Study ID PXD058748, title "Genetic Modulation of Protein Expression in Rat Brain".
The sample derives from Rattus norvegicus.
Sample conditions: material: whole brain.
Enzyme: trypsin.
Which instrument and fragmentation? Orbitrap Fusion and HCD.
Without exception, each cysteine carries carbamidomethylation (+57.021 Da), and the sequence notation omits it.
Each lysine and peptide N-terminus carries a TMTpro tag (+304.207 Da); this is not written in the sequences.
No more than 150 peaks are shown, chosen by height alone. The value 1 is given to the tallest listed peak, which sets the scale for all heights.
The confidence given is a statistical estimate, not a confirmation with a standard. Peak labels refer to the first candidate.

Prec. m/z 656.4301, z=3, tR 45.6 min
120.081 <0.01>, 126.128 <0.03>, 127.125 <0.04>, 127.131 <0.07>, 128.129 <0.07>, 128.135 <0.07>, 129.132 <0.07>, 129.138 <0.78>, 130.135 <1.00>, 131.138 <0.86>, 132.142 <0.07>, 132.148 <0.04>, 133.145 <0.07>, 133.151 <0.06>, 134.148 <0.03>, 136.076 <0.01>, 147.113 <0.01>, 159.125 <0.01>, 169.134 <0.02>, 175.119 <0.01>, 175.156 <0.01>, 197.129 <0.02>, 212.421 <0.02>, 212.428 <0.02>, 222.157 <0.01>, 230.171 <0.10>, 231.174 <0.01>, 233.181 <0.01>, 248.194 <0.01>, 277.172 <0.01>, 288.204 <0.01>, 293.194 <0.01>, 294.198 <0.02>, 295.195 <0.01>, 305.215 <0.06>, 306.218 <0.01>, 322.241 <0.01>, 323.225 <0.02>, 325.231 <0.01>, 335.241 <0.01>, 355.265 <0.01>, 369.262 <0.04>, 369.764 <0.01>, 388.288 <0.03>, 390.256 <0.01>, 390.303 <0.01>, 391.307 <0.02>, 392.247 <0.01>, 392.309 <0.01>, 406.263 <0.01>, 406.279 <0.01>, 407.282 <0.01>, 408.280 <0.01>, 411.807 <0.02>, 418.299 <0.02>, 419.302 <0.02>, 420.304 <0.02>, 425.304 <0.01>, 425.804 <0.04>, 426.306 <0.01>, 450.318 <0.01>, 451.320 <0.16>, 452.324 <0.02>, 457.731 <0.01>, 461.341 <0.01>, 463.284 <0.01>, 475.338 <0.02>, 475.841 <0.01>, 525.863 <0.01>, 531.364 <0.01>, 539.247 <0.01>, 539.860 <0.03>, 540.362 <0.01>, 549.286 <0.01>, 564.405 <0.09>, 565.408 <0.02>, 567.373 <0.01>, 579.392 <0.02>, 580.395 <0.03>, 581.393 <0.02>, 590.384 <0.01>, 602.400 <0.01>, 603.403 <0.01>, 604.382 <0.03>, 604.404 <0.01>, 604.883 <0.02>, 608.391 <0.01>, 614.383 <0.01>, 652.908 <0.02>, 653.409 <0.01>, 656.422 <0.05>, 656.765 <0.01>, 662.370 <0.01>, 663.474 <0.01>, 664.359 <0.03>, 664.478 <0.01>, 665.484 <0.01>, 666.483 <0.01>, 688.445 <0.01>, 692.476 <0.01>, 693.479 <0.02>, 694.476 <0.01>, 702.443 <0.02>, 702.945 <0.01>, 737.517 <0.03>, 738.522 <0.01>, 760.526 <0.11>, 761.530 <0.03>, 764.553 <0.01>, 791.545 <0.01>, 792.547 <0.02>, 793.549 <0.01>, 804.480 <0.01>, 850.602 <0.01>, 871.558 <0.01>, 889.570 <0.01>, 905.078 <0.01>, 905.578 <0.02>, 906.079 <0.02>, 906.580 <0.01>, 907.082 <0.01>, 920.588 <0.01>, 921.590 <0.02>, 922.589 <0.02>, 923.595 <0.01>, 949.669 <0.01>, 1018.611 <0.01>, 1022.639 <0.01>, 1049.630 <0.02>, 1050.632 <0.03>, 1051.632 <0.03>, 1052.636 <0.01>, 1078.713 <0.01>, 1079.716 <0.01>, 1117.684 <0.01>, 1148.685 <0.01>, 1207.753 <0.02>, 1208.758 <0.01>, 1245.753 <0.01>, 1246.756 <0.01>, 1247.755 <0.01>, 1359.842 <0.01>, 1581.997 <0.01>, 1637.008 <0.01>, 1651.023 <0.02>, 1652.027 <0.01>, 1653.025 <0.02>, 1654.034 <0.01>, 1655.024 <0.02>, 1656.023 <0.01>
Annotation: 126.128 (tag reporter), 127.125 (tag reporter), 127.131 (tag reporter), 128.129 (tag reporter), 128.135 (tag reporter), 129.132 (tag reporter), 129.138 (tag reporter), 130.135 (tag reporter), 131.138 (tag reporter), 132.142 (tag reporter), 132.148 (tag reporter), 133.145 (tag reporter), 133.151 (tag reporter), 134.148 (tag reporter), 305.215 (whole tag), 306.218 (whole tag 13C), 369.262 (b1(2+)), 369.764 (b1(2+) 13C), 425.804 (b2(2+)), 426.306 (b2(2+) 13C), 451.320 (y1), 452.324 (y1 13C), 475.338 (b3(2+)), 475.841 (b3(2+) 13C), 539.860 (b4(2+)), 540.362 (b4(2+) 13C), 564.405 (y2), 565.408 (y2 13C), 604.382 (b5(2+)), 604.883 (b5(2+) 13C), 652.908 (b6(2+)), 653.409 (b6(2+) 13C), 663.474 (y3), 664.478 (y3 13C), 665.484 (y3 13C2), 702.443 (b7(2+)), 702.945 (b7(2+) 13C), 737.517 (b1), 738.522 (b1 13C), 760.526 (y4), 761.530 (y4 13C), 850.602 (b2), 871.558 (y5-H2O), 889.570 (y5), 949.669 (b3), 1018.611 (y6), 1078.713 (b4), 1079.716 (b4 13C), 1117.684 (y7), 1207.753 (b5), 1208.758 (b5 13C)
Top candidate: KIVEEPVLK - firm
Modified residues: only the fixed ones | Elemental formula: C73[13C]21H162N14[15N]6O23 | Error: +1.8 ppm | Matched intensity: 75% | Bond coverage: 8 of 8 | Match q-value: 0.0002 | Protein: Phosphatidylinositol 4-kinase alpha (Pi4ka, O08662) | Residues: 332-340 | Neutral mass: 1966.268 Da | Stretches of unproven order: none